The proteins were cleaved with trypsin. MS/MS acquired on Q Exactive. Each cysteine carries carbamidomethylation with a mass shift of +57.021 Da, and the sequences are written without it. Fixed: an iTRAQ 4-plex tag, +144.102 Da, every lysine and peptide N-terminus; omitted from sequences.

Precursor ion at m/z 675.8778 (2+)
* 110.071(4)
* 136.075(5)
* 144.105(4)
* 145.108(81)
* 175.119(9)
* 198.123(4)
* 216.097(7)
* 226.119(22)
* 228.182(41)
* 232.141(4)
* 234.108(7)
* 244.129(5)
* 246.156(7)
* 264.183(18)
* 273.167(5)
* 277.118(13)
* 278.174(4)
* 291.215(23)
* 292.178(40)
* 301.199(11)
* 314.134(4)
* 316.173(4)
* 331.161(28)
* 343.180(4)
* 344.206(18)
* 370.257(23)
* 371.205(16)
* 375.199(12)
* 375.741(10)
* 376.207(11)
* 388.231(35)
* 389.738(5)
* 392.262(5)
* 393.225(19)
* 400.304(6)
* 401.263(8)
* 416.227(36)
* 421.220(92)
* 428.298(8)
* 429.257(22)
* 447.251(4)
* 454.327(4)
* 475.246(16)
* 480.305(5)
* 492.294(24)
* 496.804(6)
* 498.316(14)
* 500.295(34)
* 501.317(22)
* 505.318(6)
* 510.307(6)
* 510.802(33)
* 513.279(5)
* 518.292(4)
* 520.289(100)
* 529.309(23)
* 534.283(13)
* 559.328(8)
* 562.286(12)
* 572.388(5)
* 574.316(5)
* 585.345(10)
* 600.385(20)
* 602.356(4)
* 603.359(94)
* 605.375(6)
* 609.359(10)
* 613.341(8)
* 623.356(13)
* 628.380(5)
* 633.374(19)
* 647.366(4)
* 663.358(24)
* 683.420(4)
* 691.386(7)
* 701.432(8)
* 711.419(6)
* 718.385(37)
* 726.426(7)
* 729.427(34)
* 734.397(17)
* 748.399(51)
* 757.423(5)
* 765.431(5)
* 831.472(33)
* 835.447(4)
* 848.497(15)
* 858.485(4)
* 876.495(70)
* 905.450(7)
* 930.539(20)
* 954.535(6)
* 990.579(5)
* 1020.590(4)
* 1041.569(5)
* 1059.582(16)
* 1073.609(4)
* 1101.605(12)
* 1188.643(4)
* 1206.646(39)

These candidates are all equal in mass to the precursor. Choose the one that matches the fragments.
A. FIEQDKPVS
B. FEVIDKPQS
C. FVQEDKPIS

The answer is B, FEVIDKPQS.

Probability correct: 99%
Annotated peaks: 520.289 b3, 603.359 y4, 421.220 b2, 145.108 whole tag, 748.399 b5, 292.178 b1, 718.385 y5, 388.231 internal DK, 510.802 b6^2+, 831.472 y6, 331.161 y3, 492.294 a3, 370.257 internal KP, 501.317 internal IDK, 226.119 internal PQ, 600.385 internal VIDK, 930.539 y7, 633.374 b4, 393.225 a2, 264.183 a1, 1059.582 y8, 498.316 internal KPQ, 623.356 b8^2+, 585.345 y4-H2O, 613.341 internal DKPQ, 559.328 b7^2+, 234.108 y2, 216.097 y2-H2O, 605.375 a4, 1041.569 y8-H2O, 314.134 y3-NH3, 198.123 internal PQ-CO, 1020.590 b6